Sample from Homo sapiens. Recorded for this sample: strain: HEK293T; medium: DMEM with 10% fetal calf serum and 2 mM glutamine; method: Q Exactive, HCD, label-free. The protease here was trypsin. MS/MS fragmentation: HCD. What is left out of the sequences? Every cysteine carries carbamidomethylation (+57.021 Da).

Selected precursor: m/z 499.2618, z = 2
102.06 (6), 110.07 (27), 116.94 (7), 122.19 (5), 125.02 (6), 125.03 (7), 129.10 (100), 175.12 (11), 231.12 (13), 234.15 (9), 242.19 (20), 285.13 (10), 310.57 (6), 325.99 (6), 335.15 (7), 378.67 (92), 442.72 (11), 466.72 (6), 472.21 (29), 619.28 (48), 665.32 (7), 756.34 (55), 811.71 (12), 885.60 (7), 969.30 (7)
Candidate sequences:
1) LKHFHCR | 0.99
Formula: C44H68N16O9S
Monoisotopic mass: 996.5076 Da
Precursor error: +1.5 ppm
Source protein: Probable ATP-dependent RNA helicase DDX20 (DDX20, Q9UHI6)
Species: Homo sapiens
Order taken from the database: none
Identified fragments: 110.07 Imm-H, 175.12 y1, 242.19 b2, 285.13 internal-HF, 335.15 y2, 378.67 y5^2+, 442.72 y6^2+, 472.21 y3, 619.28 y4, 756.34 y5